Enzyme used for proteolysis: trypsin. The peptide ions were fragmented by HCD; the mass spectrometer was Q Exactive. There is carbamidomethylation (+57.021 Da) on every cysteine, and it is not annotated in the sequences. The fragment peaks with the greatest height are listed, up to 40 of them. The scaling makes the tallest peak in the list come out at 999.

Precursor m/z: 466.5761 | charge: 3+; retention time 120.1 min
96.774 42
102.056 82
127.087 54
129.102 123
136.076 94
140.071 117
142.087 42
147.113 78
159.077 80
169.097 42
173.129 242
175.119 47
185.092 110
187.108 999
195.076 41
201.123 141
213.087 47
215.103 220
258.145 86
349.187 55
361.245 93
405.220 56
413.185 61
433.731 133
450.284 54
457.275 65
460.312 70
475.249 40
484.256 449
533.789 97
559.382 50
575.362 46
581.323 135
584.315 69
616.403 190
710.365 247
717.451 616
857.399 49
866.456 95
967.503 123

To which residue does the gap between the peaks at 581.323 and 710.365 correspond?
Measured gap 129.042 versus residue mass 129.043: a match to glutamate (E).

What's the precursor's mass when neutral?
Taking the proton mass 1.00728 off the m/z and then multiplying by 3 gives 1396.706 Da.

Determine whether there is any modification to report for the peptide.
No modifications to list.

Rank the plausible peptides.
ETTVTGVEMFRK (99%)

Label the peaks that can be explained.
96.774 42 n/a
102.056 82 a1
127.087 54 n/a
129.102 123 y1-H2O
136.076 94 n/a
140.071 117 n/a
142.087 42 n/a
147.113 78 y1
159.077 80 n/a
169.097 42 n/a
173.129 242 n/a
175.119 47 n/a
185.092 110 n/a
187.108 999 n/a
195.076 41 n/a
201.123 141 n/a
213.087 47 b2-H2O
215.103 220 n/a
258.145 86 internal VTG
349.187 55 n/a
361.245 93 n/a
405.220 56 y6++
413.185 61 n/a
433.731 133 y7++
450.284 54 y3
457.275 65 n/a
460.312 70 n/a
475.249 40 y8-H2O++
484.256 449 y8++
533.789 97 y9++
559.382 50 n/a
575.362 46 n/a
581.323 135 y4
584.315 69 y10++
616.403 190 n/a
710.365 247 y5
717.451 616 n/a
857.399 49 n/a
866.456 95 y7
967.503 123 y8